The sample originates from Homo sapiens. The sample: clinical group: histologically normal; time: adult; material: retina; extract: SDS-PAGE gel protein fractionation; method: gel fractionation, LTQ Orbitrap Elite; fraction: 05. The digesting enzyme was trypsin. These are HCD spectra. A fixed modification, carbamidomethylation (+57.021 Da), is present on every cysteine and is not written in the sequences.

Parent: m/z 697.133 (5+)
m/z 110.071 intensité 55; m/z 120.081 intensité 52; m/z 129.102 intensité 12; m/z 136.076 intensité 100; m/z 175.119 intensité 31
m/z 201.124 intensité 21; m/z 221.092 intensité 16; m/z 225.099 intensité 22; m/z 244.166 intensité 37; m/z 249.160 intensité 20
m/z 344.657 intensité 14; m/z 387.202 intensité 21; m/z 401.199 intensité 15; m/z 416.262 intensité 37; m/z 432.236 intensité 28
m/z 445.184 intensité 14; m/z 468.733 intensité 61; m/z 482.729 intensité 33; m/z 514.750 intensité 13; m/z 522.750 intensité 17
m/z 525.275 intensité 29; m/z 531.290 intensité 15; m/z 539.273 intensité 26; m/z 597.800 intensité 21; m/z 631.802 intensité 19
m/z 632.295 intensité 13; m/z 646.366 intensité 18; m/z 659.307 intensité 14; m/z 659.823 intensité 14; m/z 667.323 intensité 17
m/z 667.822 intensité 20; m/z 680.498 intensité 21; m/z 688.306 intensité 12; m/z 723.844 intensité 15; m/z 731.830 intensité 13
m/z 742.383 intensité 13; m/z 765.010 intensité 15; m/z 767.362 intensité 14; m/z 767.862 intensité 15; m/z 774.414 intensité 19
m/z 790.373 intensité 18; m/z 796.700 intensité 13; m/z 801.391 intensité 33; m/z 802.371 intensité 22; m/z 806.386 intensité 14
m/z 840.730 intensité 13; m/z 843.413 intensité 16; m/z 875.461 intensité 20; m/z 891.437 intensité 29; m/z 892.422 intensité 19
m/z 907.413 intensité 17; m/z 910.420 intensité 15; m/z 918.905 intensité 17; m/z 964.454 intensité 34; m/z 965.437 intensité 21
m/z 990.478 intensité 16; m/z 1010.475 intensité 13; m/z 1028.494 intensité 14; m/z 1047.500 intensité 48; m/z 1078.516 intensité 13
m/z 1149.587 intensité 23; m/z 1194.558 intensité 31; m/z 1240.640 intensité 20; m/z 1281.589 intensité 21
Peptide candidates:
1) YGSHKDLYILM(ox)SHTSGSAAEAFAHTMQDLQR, probability 55%
2) YGSHKDLYILMSHTSGSAAEAFAHTM(ox)QDLQR, probability 35%
Species: Homo sapiens; Observed mass: 3480.629 Da
Peak assignments under the best match:
  110.071 Imm-H
  120.081 Imm-F
  136.076 Imm-Y
  175.119 y1
  221.092 b2
  225.099 int(SH)
  344.657 b6++
  401.199 b7++
  416.262 y3
  445.184 b4
  482.729 b8++
  514.750 y8++
  531.290 y4
  539.273 b9++
  688.306 b6
  723.844 y12++
  801.391 b7
  802.371 y22+++
  891.437 y7
  910.420 y17++
  964.454 b8
  1028.494 y8